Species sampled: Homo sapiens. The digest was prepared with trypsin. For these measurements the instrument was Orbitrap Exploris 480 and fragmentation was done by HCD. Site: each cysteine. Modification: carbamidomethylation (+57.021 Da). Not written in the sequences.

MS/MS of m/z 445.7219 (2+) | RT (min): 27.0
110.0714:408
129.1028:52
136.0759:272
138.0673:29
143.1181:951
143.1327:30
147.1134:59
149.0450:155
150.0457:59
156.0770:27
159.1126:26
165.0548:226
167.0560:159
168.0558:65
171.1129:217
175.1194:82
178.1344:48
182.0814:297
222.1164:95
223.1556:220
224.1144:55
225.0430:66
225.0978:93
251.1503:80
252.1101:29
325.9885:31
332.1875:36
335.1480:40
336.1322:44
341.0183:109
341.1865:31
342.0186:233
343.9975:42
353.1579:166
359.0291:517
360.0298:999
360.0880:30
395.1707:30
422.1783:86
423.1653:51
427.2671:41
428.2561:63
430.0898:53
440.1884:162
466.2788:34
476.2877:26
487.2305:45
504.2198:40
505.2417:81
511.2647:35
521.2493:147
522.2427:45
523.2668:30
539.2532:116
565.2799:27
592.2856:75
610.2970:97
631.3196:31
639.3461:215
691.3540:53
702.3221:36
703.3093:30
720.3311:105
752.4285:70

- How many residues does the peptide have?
  8 residues long.

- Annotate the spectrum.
  182.0814 y1, 505.2417 y4, 720.3311 y6, 171.1129 b2, 523.2668 b5, 610.2970 b6, 487.2305 y4-H2O, 702.3221 y6-H2O, 703.3093 y6-NH3, 592.2856 b6-H2O, 691.3540 b7-H2O, 143.1181 a2, 335.1480 int. TNH-H2O, 353.1579 int. TNH, 440.1884 int. TNHS, 110.0714 imm. H, 136.0759 imm. Y

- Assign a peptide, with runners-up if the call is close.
  AVTNHSVY - 98%

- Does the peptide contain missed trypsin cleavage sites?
  No missed cleavages.

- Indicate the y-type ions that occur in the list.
  y1, y4 and y6.